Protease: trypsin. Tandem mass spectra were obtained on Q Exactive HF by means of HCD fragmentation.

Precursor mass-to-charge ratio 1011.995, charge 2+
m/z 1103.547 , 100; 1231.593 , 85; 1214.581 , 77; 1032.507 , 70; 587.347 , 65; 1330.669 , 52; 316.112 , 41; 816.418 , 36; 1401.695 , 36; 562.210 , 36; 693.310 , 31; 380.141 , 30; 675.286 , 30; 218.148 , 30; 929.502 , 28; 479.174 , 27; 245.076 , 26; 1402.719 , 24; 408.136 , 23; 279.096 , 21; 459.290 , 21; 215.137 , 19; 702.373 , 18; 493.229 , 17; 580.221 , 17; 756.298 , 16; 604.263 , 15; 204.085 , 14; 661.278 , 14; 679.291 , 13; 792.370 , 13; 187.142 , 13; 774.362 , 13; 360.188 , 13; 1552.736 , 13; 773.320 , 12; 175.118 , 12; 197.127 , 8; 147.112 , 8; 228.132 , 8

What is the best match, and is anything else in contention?
LTYDEAVQACLNDGAQIAK
Estimated confidence: confident, 99%

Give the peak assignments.
y1 = 147.112 | a2 = 187.142 | b2-18 = 197.127 | b2 = 215.137 | y2 = 218.148 | internal VQ = 228.132 | internal DE = 245.076 | internal YD = 279.096 | internal DEA = 316.112 | b3-18 = 360.188 | internal TYD = 380.141 | internal YDE = 408.136 | y4 = 459.290 | internal YDEA = 479.174 | b4 = 493.229 | y6 = 587.347 | b5-18 = 604.263 | b6-18 = 675.286 | b6 = 693.310 | y7 = 702.373 | b7-18 = 774.362 | b7 = 792.370 | y8 = 816.418 | y9 = 929.502 | y10 = 1032.507 | y11 = 1103.547 | y12-17 = 1214.581 | y12 = 1231.593 | y13 = 1330.669 | y14 = 1401.695

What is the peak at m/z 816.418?
At m/z 816.418: y8, corresponding to the last 8 residues (NDGAQIAK), charge 1+.